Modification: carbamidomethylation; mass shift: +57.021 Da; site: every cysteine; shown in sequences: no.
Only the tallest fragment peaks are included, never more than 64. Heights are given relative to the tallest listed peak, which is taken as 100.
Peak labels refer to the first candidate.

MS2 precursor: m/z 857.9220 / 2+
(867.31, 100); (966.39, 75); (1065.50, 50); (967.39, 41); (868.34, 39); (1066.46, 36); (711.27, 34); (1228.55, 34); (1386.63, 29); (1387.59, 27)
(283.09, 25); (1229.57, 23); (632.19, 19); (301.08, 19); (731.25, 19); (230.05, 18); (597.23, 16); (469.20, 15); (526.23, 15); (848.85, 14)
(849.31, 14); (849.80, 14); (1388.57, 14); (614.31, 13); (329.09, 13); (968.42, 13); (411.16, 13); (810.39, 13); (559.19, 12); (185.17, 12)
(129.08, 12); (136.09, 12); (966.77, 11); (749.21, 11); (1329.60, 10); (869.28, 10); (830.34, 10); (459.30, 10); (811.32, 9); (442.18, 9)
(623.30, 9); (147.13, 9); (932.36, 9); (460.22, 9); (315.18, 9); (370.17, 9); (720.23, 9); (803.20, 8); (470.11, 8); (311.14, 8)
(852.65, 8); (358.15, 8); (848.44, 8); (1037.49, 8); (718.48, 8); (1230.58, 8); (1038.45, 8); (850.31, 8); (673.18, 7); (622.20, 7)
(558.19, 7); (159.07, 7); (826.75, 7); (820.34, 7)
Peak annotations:
147.13 → y1
411.16 → y3
526.23 → y4
597.23 → y5
711.27 → y6
810.39 → y7
867.31 → y8
966.39 → y9
1065.50 → y10
1228.55 → y11
1329.60 → y12
1386.63 → y13
230.05 → b3
329.09 → b4
749.21 → b8
848.44 → b9
129.08 → y1-H2O
311.14 → b4-H2O
469.20 → b6-H2O
632.19 → b7-H2O
731.25 → b8-H2O
830.34 → b9-H2O
301.08 → a4
358.15 → a5
622.20 → a7
848.85 → precursor-H2O^2
136.09 → Y immonium
868.34 → y8 13C
1066.46 → y10 13C
1229.57 → y11 13C
ID: GDGVGTYVVGVNADTYK
Estimated probability: 0.99
Runners-up: none
Molecular formula: C75H115N19O27
Calculated monoisotopic mass: 1713.8210 Da
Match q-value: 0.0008
Residues the ladder does not order: G1-G3, T15-Y16

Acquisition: Recorded for this sample: organism: marine plankton community; material: filtered near-surface seawater particles. The protease used was trypsin. These spectra were measured on Orbitrap Fusion. The fragment scans are low resolution (about ±0.5 m/z).